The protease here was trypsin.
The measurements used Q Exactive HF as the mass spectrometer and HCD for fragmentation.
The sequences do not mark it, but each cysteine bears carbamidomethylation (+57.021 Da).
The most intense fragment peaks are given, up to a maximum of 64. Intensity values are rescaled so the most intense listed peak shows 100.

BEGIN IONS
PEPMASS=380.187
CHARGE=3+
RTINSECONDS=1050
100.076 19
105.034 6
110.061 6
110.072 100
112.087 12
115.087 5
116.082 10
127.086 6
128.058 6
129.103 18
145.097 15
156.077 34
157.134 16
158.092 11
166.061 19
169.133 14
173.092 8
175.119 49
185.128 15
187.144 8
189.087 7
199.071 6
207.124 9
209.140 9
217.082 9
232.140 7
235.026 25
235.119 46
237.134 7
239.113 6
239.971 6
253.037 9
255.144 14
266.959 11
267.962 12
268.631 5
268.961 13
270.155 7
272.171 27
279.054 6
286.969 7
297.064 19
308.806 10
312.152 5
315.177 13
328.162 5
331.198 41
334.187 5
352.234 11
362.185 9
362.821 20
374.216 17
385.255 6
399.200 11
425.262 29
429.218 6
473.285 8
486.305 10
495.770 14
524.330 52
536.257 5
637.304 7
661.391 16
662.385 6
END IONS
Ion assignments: 156.077 = y1 +H | 328.162 = y3 +TA | 399.200 = y4 +A | 536.257 = y5 +H | 268.631 = y5++ | 637.304 = y6 +T | 173.092 = b2 +AT | 145.097 = a2 | 110.072 = H immonium
Sequence: ATDTLTHATAH
Match confidence: 0.80
Observed mass: 1137.539 Da